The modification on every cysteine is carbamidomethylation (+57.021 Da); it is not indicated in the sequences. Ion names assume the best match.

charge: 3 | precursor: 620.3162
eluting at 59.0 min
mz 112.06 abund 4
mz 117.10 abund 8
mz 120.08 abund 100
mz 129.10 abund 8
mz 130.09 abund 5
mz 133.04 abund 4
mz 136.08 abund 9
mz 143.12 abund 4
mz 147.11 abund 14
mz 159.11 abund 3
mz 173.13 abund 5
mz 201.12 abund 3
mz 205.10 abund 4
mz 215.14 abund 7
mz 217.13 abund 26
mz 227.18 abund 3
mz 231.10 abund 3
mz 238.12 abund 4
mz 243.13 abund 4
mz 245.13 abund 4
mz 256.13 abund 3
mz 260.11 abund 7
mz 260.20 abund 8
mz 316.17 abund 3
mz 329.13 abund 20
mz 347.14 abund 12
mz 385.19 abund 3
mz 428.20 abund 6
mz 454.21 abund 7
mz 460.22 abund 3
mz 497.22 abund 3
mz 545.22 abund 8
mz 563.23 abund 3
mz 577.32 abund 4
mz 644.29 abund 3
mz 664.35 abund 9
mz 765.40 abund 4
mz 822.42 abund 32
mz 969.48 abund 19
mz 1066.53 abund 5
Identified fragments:
147.11 → y1+
260.20 → y2+
577.32 → y5+
664.35 → y6+
765.40 → y7+
822.42 → y8+
969.48 → y9+
1066.53 → y10+
260.11 → b2+
347.14 → b3+
129.10 → y1-H2O+
130.09 → y1-NH3+
329.13 → b3-H2O+
428.20 → b4-H2O+
173.13 → IS-CO internal
201.12 → IS internal
215.14 → EI-CO internal
217.13 → FP-CO internal
231.10 → TE internal
243.13 → EI internal
245.13 → FP internal
120.08 → imm. F
133.04 → imm. C(cam)
Rank 1: VCSVISFPFGTSSTEIK (prob. 99%)
Theoretical neutral mass: 1857.9183 Da; Bonds covered: 10 of 16; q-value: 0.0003; Precursor neutral mass: 1857.927 Da; Order not shown by the fragments: V1-C2, V4-F7, S13-E15

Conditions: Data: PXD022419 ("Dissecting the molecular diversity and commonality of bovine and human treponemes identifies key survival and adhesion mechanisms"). Sample details: organism: Treponema pedis; material: cell pellet. The enzyme used for digestion was trypsin. Note that the instrument was Q Exactive.